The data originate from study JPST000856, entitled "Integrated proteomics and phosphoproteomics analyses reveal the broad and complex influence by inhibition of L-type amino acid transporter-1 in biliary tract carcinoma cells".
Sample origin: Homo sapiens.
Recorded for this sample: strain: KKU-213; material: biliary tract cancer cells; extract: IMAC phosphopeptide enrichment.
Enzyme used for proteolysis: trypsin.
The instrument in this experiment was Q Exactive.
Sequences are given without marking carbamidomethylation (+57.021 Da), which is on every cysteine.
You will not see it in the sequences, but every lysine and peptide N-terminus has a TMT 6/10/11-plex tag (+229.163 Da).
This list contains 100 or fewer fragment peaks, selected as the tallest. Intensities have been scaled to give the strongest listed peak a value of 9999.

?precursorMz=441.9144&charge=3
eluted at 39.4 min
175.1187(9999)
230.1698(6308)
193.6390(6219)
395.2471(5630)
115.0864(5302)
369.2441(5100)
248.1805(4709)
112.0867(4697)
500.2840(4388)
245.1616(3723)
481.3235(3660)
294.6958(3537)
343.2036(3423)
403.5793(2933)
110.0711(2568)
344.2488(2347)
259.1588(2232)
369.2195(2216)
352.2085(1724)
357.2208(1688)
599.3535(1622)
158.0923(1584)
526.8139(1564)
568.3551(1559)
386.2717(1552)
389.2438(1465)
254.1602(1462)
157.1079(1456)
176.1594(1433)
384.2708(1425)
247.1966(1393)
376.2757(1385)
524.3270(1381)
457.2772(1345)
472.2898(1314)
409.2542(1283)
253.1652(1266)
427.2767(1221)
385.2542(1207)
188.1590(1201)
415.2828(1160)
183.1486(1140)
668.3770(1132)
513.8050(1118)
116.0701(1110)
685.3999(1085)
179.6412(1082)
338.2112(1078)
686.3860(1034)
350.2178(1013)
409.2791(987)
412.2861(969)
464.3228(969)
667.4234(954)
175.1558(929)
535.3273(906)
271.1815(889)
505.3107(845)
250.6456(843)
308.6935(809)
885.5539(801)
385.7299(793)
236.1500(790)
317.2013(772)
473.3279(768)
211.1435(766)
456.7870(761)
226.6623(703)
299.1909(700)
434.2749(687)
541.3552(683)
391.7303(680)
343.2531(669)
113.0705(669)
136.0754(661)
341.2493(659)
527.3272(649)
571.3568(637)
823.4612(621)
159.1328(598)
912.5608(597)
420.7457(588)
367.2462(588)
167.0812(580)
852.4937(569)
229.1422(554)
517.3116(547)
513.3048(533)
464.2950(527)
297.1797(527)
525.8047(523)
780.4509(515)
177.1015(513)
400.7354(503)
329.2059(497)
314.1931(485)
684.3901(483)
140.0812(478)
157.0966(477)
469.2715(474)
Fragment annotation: y1 +R 175.1187; y4 +PLR 541.3552; y4(2+) 271.1815; b1 +R 386.2717; b1(2+) 193.6390; b2 +M 517.3116; b2(2+) 259.1588; b3(2+) +V 308.6935; y1-18 157.1079; y1-17 158.0923; y2-17 314.1931; y3-17 427.2767; y4-17 524.3270; y7-98(2+) 420.7457; b2-17 500.2840; b2-17(2+) 250.6456; b3-17 599.3535; b4-98 685.3999; b4-98(2+) 343.2036; b5-98(2+) 391.7303; p-98(3+) 409.2542; int(PLR) 367.2462; imm R-17 112.0867; intact tag 230.1698
Hits:
  RMVS[+79.9663]PLRR [almost certain]
Cleavages seen: 5 of 7 | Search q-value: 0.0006 | Measured neutral mass: 1322.721 Da | Residues the ladder does not order: P5-R7